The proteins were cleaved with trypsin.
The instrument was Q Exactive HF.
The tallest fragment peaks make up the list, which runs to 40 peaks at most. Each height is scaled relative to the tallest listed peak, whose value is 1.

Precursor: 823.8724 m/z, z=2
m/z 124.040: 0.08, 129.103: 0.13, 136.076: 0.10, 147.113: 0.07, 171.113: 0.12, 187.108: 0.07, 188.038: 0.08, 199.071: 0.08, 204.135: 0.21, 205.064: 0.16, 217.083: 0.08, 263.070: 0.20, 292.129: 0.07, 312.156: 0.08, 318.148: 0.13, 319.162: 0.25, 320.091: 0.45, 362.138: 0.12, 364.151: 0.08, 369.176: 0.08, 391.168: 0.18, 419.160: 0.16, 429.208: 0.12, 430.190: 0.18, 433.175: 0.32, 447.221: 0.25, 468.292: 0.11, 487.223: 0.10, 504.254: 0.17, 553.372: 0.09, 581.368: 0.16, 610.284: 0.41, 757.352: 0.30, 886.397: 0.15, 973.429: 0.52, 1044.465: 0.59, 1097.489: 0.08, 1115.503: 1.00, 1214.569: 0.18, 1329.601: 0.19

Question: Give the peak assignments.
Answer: 147.11 y1 +K | 204.14 y2 +G | 319.16 y3 +N[Deamidated] | 447.22 y4 +Q | 610.28 y5 +Y | 757.35 y6 +F | 886.40 y7 +E | 973.43 y8 +S | 1044.47 y9 +A | 1115.50 y10 +A | 1214.57 y11 +V | 1329.60 y12 +D | 171.11 b2 +IG | 318.15 b3 +M[Oxidation] | 433.18 b4 +D | 129.10 y1-H2O | 187.11 y2-NH3 | 429.21 y4-H2O | 430.19 y4-NH3 | 1097.49 y10-H2O | 369.18 b4-CH4SO | 199.07 SE-H2O internal | 205.06 GM[Oxidation] internal | 217.08 SE internal | 263.07 M[Oxidation]D internal | 292.13 YQ internal | 320.09 GM[Oxidation]D internal | 362.14 M[Oxidation]DV internal | 364.15 SEF internal | 419.16 GM[Oxidation]DV internal | 136.08 imm. Y

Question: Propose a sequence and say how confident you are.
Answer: IGM[Oxidation]DVAASEFYQN[Deamidated]GK
How sure: very strong
Other contenders: n/a

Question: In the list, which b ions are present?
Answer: b2, b3 and b4.

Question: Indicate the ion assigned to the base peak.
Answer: The peak at m/z 1115.503 belongs to y10, i.e. the last 10 residues (AASEFYQNGK), charge 1+.